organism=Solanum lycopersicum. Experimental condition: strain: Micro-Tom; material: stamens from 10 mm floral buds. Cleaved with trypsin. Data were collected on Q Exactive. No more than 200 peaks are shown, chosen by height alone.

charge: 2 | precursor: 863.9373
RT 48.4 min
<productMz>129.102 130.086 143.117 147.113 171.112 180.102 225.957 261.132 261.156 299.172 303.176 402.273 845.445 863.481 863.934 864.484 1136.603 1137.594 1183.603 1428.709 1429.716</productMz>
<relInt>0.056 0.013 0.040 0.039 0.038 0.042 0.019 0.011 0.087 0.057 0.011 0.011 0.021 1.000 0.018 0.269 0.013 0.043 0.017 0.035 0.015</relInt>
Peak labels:
y1 +K 147.113
y2 +N 261.156
y7 845.445
y9 +YK 1136.603
y11 +YE 1428.709
b2 +GI 171.112
b3 +Q 299.172
y1-H2O 129.102
y1-NH3 130.086
a2 143.117
parent++ 863.934
y11 isotope 1429.716
Ranking:
#1 GIQYEYKEENLVNK 0.90
Modified residues: none | Mass error: +1.6 ppm | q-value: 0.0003 | Protein match: glutathione transferase (A0A3Q7HGQ5) | Residues: 430-443 | Protein's organism: Solanum lycopersicum | Order taken from the database: G1-I2, Y4-E5, Y6-K7, E8-V12